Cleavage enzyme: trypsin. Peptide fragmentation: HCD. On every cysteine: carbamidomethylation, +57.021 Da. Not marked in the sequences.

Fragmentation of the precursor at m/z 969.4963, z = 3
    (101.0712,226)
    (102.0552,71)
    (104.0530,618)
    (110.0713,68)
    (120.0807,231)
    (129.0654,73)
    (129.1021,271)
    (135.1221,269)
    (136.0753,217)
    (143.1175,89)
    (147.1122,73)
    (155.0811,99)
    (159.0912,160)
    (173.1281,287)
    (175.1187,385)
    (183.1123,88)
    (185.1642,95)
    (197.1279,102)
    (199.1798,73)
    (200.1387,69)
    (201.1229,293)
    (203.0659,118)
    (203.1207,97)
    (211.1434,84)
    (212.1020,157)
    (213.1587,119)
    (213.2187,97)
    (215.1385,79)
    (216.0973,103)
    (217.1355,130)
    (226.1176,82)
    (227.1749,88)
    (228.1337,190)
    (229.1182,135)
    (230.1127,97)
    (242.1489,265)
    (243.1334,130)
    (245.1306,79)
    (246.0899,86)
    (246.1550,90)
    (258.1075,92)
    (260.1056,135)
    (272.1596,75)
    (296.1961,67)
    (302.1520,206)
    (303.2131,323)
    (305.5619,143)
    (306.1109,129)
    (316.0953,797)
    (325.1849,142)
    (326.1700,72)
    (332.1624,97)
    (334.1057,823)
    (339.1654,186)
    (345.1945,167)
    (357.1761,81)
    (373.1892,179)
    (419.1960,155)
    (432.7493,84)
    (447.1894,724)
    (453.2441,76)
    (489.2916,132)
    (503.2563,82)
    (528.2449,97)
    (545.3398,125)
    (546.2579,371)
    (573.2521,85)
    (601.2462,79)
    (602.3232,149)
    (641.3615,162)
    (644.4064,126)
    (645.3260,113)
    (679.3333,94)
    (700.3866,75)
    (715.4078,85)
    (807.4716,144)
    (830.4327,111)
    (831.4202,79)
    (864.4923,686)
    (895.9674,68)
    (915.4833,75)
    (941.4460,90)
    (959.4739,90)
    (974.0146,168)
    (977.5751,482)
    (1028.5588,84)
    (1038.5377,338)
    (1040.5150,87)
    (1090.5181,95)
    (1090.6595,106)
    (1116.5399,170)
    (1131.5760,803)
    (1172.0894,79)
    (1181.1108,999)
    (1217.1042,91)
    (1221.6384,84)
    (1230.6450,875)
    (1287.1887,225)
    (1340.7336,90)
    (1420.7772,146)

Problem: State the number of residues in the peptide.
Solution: 26 residues in total.

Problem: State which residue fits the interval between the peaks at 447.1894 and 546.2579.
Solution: They sit 99.0685 apart, and that matches valine (V) (residue mass 99.0684).

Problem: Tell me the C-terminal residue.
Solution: R, arginine.

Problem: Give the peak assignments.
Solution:
ion	m/z
y1	175.1187
y2	303.2131
y4	545.3398
y5	644.4064
y6	807.4716
y7	864.4923
y7++	432.7493
y8	977.5751
y8++	489.2916
y9	1090.6595
y13	1420.7772
y17++	895.9674
y18++	974.0146
y19++	1038.5377
y20++	1131.5760
y21++	1181.1108
y22++	1230.6450
y23++	1287.1887
b2	203.0659
b3	334.1057
b4	447.1894
b5	546.2579
b6	645.3260
b9	1116.5399
y22-H2O++	1221.6384
b3-H2O	316.0953
b5-H2O	528.2449
a3	306.1109
a4	419.1960
internal IV-CO	185.1642
internal IL-CO	199.1798
internal IV	213.1587
internal EI-CO	215.1385
internal MI-CO	217.1355
internal IL	227.1749
internal EI	243.1334
internal MI	245.1306
internal SMI	332.1624
E immonium	102.0552
M immonium	104.0530
Y immonium	136.0753
W immonium	159.0912

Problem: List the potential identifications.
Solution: DSMIVVWERPASDGGSEILGYVLEKR, high, 99%

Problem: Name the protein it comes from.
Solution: Titin (Ttn, A2ASS6), residues 24540 to 24565.

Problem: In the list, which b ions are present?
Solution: b2, b3, b4, b5, b6 and b9.

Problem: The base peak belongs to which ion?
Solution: The m/z 1181.1108 peak is y21++, meaning the last 21 residues (VWERPASDGGSEILGYVLEKR), charge 2+.